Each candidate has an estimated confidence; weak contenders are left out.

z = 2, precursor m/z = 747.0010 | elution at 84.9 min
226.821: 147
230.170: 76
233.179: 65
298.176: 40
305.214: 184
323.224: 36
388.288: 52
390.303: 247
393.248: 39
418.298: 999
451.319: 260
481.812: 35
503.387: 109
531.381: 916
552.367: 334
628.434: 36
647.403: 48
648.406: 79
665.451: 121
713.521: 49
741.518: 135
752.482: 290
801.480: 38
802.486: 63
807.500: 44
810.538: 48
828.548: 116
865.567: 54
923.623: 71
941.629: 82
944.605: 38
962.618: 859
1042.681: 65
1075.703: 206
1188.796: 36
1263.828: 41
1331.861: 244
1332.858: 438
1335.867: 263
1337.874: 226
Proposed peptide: (+304.21)-LLPLSITK(+304.21)
Est. probability: 99%
Calculated monoisotopic mass: 1491.9885 Da; Error: -0.7 ppm; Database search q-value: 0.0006; Protein: Diaminopimelate epimerase (dapF, Q6MRN0); Species: Bdellovibrio bacteriovorus; Neutral mass: 1491.987 Da; Order taken from the database: none
Peak assignments:
| m/z | ion |
|---|---|
| 298.176 | int PLS |
| 305.214 | tag ion |
| 390.303 | a1 |
| 418.298 | b1 |
| 451.319 | y1 |
| 481.812 | y6²⁺ |
| 503.387 | a2 |
| 531.381 | b2 |
| 552.367 | y2 |
| 628.434 | b3 |
| 665.451 | y3 |
| 713.521 | a4 |
| 741.518 | b4 |
| 752.482 | y4 |
| 810.538 | b5-H2O |
| 828.548 | b5 |
| 865.567 | y5 |
| 923.623 | b6-H2O |
| 941.629 | b6 |
| 944.605 | y6-H2O |
| 962.618 | y6 |
| 1042.681 | b7 |
| 1075.703 | y7 |

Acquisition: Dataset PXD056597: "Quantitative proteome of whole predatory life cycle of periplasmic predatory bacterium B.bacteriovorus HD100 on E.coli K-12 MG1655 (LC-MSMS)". The origin of the sample is Bdellovibrio bacteriovorus HD100. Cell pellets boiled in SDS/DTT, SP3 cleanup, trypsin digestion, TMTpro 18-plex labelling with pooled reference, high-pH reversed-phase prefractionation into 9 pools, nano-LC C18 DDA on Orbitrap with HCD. The proteins were cleaved with trypsin. The experiment used Orbitrap Fusion Lumos as its mass spectrometer.